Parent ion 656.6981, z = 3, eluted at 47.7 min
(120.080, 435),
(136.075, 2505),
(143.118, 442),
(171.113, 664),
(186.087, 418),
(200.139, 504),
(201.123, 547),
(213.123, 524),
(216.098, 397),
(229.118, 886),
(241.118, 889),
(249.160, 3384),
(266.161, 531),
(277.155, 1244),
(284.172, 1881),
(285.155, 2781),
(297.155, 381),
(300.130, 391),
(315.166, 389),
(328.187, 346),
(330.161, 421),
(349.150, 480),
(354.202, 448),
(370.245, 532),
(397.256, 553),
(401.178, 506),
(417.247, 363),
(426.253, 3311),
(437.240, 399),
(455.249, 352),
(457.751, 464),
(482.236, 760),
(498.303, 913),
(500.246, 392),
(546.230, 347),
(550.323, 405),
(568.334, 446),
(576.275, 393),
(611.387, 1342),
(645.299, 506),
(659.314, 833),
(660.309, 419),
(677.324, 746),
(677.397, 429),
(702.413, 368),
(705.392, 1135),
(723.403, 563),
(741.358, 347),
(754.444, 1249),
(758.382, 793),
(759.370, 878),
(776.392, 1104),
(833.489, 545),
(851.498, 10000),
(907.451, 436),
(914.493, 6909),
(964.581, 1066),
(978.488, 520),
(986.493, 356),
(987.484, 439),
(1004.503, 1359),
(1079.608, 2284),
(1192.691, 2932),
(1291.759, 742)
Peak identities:
  284.172 y2
  397.256 y3
  498.303 y4
  611.387 y5
  754.444 y6
  851.498 y7
  426.253 y7++
  964.581 y8
  1079.608 y9
  1192.691 y10
  1291.759 y11
  277.155 b2
  576.275 b5
  677.324 b6
  776.392 b7
  1004.503 b9
  266.161 y2-H2O
  833.489 y7-H2O
  417.247 y7-H2O++
  659.314 b6-H2O
  758.382 b7-H2O
  759.370 b7-NH3
  986.493 b9-H2O
  987.484 b9-NH3
  249.160 a2
  186.087 int GQ
  201.123 int TV
  213.123 int PE(+14.02)-CO
  216.098 int NT
  229.118 int ID
  241.118 int PE(+14.02)
  297.155 int NTV-H2O
  300.130 int GQN
  315.166 int NTV
  328.187 int VID
  349.150 int YGQ
  354.202 int IPE(+14.02)
  401.178 int GQNT
  455.249 int PE(+14.02)LT
  568.334 int PE(+14.02)LTL
  705.392 int PE(+14.02)LTLH
  136.075 imm(Y)
Candidate peptides:
  IYGQNTVIDIPE(+14.02)LTLHK (probable, 90%)
Elemental formula: C90H146N22O27
Calculated monoisotopic mass: 1967.0728 Da
Intensity explained: 73%
Bonds covered: 12 of 16
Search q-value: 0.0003
Precursor neutral mass: 1967.072 Da
Residues whose order the peaks leave open: I1-Y2, G3-N5, H16-K17

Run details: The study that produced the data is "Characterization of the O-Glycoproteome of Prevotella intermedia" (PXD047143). This one is from Prevotella intermedia ATCC 25611 = DSM 20706. Experimental condition: strain: ATCC 25611. Proteins were subjected to digestion with trypsin. MS used: Orbitrap Fusion Lumos.